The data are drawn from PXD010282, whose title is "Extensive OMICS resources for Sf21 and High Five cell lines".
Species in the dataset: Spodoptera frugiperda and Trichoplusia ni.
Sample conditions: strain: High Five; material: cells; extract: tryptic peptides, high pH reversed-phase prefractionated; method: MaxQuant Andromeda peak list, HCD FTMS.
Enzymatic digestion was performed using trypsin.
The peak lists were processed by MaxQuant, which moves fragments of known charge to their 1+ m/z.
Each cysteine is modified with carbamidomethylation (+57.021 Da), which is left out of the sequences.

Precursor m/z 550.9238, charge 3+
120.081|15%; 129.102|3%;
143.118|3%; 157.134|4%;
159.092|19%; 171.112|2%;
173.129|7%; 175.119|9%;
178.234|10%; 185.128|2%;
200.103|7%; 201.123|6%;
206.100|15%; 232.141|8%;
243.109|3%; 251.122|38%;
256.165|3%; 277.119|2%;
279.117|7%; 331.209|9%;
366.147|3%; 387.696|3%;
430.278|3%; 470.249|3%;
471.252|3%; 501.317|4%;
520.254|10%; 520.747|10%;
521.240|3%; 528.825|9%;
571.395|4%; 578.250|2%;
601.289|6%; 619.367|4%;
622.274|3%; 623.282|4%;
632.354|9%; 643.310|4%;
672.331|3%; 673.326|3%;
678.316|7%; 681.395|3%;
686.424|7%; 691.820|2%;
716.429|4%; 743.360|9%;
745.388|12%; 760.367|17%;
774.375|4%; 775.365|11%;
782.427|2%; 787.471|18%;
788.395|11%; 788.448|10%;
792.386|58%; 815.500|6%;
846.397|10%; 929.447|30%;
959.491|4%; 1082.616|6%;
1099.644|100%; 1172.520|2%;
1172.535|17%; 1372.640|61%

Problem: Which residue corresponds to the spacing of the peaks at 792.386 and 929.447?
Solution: For a gap of 137.061, the match is histidine (H), with residue mass 137.059.

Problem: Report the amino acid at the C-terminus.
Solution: R, arginine.

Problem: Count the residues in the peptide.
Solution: 14 residues long.

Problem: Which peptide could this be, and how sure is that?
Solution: MFSLDQHCMAVVGR
Chance of being right: 99%

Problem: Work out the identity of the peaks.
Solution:
175.119	y1
232.141	y2
331.209	y3
430.278	y4
501.317	y5
632.354	y6
792.386	y7
929.447	y8
1172.535	y10
643.310	y11^2
1372.640	y12
760.367	y13^2
279.117	b2
366.147	b3
775.365	y7-NH3
520.747	y9-NH3^2
578.250	y10-NH3^2
678.316	y12-NH3^2
251.122	a2
143.118	internal-AV-CO
171.112	internal-AV
173.129	internal-SL-CO
201.123	internal-SL
256.165	internal-VVG
120.081	immonium F

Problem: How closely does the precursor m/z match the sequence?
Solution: We calculate m/z 550.9232, so the error is +1.2 ppm.

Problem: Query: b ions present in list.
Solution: b2 and b3.

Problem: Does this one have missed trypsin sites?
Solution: The peptide contains none.